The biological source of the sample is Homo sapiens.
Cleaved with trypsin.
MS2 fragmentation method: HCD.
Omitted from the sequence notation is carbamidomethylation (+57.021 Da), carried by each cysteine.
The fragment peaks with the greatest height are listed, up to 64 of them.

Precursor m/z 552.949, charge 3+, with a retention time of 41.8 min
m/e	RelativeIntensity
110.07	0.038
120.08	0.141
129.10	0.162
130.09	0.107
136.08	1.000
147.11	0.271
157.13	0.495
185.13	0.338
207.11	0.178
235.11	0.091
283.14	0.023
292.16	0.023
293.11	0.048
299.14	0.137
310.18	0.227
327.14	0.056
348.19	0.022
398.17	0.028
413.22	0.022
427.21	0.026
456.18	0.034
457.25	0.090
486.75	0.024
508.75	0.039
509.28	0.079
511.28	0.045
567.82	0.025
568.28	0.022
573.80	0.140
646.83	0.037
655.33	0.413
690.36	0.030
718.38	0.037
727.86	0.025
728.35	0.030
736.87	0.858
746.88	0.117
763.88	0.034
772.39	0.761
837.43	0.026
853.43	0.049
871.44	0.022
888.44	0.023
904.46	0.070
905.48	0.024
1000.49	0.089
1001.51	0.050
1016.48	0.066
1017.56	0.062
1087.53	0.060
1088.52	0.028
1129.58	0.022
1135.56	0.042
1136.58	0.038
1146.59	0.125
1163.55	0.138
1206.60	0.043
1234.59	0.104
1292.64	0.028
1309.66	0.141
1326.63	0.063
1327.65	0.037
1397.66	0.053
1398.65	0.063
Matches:
1. LAYYEIRYQFYK: 90%
Calculated mass: 1655.8348 Da
Matched intensity: 81%
Organism: Homo sapiens
Fragment matches: imm. F at 120.08, y1-H2O at 129.10, y1-NH3 at 130.09, imm. Y at 136.08, y1 at 147.11, a2 at 157.13, b2 at 185.13, AY-CO internal at 207.11, AY internal at 235.11, y2-H2O at 292.16, YE internal at 293.11, YY-CO internal at 299.14, y2 at 310.18, YY internal at 327.14, b3 at 348.19, AYY internal at 398.17, YYE internal at 456.18, y3 at 457.25, y7^2+ at 509.28, y4-NH3 at 568.28, y8^2+ at 573.80, y9^2+ at 655.33, y10-H2O^2+ at 727.86, y10-NH3^2+ at 728.35, y10^2+ at 736.87, y11-NH3^2+ at 763.88, y11^2+ at 772.39, y6 at 904.46, y7 at 1017.56, y8-NH3 at 1129.58, y8 at 1146.59, y9-NH3 at 1292.64, y9 at 1309.66